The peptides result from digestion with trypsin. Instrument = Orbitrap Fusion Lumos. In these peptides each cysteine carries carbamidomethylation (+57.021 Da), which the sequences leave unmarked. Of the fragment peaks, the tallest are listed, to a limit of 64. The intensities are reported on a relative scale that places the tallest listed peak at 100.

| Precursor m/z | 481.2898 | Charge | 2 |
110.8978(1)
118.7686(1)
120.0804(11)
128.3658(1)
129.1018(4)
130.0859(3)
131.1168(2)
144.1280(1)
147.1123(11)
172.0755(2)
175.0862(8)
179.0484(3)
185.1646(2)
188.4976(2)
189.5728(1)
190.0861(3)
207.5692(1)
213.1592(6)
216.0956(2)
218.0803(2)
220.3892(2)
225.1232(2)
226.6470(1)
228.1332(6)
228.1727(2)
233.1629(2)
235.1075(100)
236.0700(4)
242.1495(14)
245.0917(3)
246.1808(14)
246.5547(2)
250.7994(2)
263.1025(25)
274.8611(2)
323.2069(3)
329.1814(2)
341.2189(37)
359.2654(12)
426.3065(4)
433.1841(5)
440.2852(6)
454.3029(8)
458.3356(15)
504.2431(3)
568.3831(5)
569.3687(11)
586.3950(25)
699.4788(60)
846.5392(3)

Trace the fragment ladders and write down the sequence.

The 2+ precursor ion, m/z 481.2898, has neutral mass 960.565 Da.

Here is the y series, read from the C-terminus and starting from water plus a proton (19.018):
y1 147.1123: +128.0945 = K
y2 246.1808: +99.0685 = V
y3 359.2654: +113.0846 = L/I
y4 458.3356: +99.0702 = V
y5 586.3950: +128.0594 = Q
y6 699.4788: +113.0838 = L/I
y7 846.5392: +147.0604 = F
Beyond the last y ion, up to the whole peptide (MH+): 115.03 = D

b series from the N-terminal end, starting value H+ (1.007):
b2 263.1025: +262.0952 = maybe D + F, or M + M; order not shown
b4 504.2431: +241.1406 = maybe L/I + Q; order not shown

DFLQVIVK matches; calculated mass 960.564 Da. Caveat: nothing in these steps tells L from I.

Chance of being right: 0.99
Fragment matches:
235.1075	a2+
699.4788	y6+
341.2189	int LQV
586.3950	y5+
263.1025	b2+
458.3356	y4+
242.1495	int LQ
246.1808	y2+
359.2654	y3+
147.1123	y1+
120.0804	Imm-F
569.3687	y5-NH3+
454.3029	int LQVI
440.2852	int QVIV
213.1592	int VI
228.1332	int QV
129.1018	y1-H2O+
846.5392	y7+
245.0917	b2-H2O+
504.2431	b4+
130.0859	y1-NH3+
185.1646	int VI-CO
228.1727	y2-H2O+